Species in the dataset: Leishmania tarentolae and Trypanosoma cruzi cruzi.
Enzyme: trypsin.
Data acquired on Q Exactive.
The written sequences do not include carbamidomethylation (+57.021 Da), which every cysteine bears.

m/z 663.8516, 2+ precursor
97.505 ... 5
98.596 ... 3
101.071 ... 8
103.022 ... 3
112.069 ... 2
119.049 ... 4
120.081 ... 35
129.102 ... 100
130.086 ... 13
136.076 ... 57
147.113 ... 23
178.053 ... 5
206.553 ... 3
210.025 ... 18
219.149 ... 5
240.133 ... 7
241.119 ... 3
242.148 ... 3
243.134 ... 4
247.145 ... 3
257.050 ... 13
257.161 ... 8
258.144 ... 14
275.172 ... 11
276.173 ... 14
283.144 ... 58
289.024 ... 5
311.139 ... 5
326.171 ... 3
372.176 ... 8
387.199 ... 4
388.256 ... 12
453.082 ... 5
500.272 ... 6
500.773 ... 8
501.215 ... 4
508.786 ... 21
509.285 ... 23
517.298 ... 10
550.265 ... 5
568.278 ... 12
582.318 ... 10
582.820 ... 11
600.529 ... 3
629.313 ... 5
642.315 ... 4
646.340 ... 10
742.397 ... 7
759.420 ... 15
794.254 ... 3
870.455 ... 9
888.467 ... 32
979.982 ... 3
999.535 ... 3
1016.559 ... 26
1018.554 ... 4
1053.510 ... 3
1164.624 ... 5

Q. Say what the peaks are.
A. y1 147.113; y2 275.172; y3 388.256; y4 517.298; y5 646.340; y6 759.420; y7 888.467; y8 1016.559; y8 2+ 508.786; y9 2+ 582.318; b2 311.139; b4 568.278; y1-H2O 129.102; y1-NH3 130.086; y2-H2O 257.161; y2-NH3 258.144; y4-NH3 500.272; y5-NH3 629.313; y6-NH3 742.397; y7-H2O 870.455; y8-NH3 999.535; b4-H2O 550.265; a2 283.144; int. LQ 242.148; int. EL 243.134; int. FK 276.173; int. ELE 372.176; int. ELEE 501.215; imm. Q 101.071; imm. F 120.081; imm. Y 136.076; y8 2+ isotope 509.285; y9 2+ isotope 582.820

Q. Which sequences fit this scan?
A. YFKELEELQK [secure, 99%]